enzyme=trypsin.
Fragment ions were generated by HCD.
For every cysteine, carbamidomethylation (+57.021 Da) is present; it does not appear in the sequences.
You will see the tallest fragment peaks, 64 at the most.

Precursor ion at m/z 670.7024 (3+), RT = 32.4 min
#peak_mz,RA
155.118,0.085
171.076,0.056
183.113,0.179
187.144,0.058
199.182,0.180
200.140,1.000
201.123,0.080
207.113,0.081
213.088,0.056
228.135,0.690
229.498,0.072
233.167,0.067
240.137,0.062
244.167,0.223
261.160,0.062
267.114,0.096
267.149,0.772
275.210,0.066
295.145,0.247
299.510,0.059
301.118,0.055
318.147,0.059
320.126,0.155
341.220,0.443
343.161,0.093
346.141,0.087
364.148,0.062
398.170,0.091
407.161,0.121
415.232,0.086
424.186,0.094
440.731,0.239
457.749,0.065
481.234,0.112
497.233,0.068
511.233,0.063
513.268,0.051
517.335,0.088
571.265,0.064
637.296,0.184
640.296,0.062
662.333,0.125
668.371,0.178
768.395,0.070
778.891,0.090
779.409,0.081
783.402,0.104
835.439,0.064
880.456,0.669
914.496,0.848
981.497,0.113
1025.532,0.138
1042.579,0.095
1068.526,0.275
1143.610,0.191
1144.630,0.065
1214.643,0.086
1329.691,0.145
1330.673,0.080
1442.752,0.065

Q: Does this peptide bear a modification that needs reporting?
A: No, there is none to report.

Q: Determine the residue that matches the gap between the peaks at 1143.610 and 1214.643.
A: The two peaks differ by 71.033; this matches alanine (A), residue mass 71.037.

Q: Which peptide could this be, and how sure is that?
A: NLLINLDATQPANDLEKK
Match confidence: confident
Not ruled out: -

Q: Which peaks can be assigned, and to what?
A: 200.140: a2 | 914.496: y8 | 228.135: b2 | 341.220: b3 | 1143.610: y10 | 1329.691: y12 | 1025.532: y9-NH3 | 343.161: NLD internal | 398.170: PAND internal | 778.891: y14²⁺ | 517.335: y4 | 1214.643: y11 | 275.210: y2 | 1442.752: y13 | 457.749: y8²⁺ | 835.439: y15²⁺ | 640.296: PANDLE internal | 513.268: y9-NH3²⁺